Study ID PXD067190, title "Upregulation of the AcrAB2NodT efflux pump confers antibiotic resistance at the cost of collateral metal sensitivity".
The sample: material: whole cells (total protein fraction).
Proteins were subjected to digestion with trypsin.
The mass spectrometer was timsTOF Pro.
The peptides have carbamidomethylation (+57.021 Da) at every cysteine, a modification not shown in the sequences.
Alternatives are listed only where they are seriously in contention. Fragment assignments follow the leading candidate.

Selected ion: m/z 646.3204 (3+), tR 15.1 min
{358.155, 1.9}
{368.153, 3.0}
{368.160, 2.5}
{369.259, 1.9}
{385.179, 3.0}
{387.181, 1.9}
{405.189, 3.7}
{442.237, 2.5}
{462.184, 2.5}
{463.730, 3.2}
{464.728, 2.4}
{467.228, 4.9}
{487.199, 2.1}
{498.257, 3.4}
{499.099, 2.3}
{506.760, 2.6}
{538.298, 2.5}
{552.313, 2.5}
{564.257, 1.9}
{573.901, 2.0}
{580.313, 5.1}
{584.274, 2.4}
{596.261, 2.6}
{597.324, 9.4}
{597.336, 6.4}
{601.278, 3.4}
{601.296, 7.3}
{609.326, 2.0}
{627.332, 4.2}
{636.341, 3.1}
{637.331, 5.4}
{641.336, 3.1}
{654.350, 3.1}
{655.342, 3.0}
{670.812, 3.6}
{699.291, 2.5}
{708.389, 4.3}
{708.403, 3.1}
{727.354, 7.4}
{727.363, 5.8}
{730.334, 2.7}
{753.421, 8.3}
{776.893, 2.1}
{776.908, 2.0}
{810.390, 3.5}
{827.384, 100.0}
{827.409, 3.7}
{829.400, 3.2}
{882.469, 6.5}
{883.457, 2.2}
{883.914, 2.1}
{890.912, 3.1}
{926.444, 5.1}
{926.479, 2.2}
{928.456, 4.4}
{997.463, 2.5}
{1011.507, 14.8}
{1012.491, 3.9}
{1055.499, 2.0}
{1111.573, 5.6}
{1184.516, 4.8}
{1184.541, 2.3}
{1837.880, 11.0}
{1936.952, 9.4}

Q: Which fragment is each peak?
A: 601.296 (y5); 730.334 (y6); 827.384 (y7); 926.444 (y8); 463.730 (y8 2+); 1055.499 (y9); 1184.541 (y10); 670.812 (y12 2+); 727.363 (y13 2+); 776.893 (y14 2+); 1837.880 (y18); 385.179 (b5); 597.336 (b7); 654.350 (b8); 753.421 (b9); 882.469 (b10); 1011.507 (b11); 584.274 (y5-NH3); 405.189 (y7-H2O 2+); 368.153 (b5-NH3); 467.228 (b6-NH3); 580.313 (b7-NH3); 636.341 (b8-H2O); 637.331 (b8-NH3); 1936.952 (parent)

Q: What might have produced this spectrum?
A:
1) VGGGNVIGVEEVPESETHK, high, 99%

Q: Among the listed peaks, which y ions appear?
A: y5, y6, y7, y8, y9, y10, y12, y13, y14 and y18.

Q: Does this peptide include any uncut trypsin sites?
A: Missed sites: 0.

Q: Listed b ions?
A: b5, b7, b8, b9, b10 and b11.

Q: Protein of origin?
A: UTP--glucose-1-phosphate uridylyltransferase (galU, A0A290MR85), residues 153 to 171; it is shared, with other genes numbering 1.